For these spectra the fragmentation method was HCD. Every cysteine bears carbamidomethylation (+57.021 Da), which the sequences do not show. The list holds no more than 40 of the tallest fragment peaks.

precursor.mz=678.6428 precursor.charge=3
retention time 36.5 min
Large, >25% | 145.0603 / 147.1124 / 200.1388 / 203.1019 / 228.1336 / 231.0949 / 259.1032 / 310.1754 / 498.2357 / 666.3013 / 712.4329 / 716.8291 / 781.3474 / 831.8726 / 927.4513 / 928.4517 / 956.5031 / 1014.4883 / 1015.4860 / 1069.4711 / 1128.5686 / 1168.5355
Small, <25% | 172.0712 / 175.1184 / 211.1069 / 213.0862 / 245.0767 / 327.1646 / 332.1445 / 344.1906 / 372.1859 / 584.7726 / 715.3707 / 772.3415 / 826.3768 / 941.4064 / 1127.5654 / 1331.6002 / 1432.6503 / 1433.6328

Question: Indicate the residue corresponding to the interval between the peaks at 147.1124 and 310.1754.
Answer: A gap of 163.0630 fits tyrosine (Y), residue mass 163.0633.

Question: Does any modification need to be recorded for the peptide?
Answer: No modification to report.

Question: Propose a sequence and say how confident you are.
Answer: SGNLTETYVQDRGDGMYK (99%)

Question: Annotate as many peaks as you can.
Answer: {"145.0603": "b2", "147.1124": "y1", "172.0712": "internal-GN", "200.1388": "internal-NL-28", "203.1019": "internal-TE-28", "213.0862": "internal-TE-18", "228.1336": "internal-NL", "231.0949": "internal-TE", "259.1032": "b3", "310.1754": "y2", "332.1445": "internal-TET", "344.1906": "a4", "372.1859": "b4", "498.2357": "y4", "584.7726": "y10^2", "666.3013": "y11^2", "716.8291": "y12^2", "772.3415": "y13-18^2", "781.3474": "y13^2", "826.3768": "y7", "831.8726": "y14^2", "941.4064": "y8", "1069.4711": "y9", "1168.5355": "y10", "1331.6002": "y11", "1432.6503": "y12"}

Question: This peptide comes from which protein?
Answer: Filamin-A (FLNA, P21333), residues 1301 to 1318.

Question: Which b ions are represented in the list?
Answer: b2, b3 and b4.